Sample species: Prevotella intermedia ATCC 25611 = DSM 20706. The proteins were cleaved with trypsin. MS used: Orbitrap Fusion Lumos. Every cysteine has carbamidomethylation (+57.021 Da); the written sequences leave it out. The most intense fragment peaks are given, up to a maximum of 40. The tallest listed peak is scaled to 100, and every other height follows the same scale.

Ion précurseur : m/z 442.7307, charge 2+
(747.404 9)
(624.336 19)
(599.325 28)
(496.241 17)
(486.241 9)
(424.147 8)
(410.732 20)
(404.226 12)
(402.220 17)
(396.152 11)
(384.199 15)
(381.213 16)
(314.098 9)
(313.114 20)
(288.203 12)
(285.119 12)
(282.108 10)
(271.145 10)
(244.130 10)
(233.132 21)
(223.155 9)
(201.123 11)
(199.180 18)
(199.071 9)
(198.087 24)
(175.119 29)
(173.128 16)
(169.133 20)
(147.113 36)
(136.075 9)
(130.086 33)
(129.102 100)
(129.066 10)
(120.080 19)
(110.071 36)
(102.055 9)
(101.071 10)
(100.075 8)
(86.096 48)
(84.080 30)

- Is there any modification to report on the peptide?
  Yes, it is modified: oxidation on M1.

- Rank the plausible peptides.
  M[+15.9949]IKDSFK, firm, 99%

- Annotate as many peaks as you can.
  129.10 → y1-H2O
86.10 → L/I immonium
147.11 → y1
130.09 → y1-NH3
84.08 → K-NH3 immonium
233.13 → a2
410.73 → prec-CH4SO^2
624.34 → y5
120.08 → F immonium
496.24 → y4
381.21 → y3
486.24 → b4-H2O

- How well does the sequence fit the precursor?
  Computed m/z 442.7309, giving -0.6 ppm error.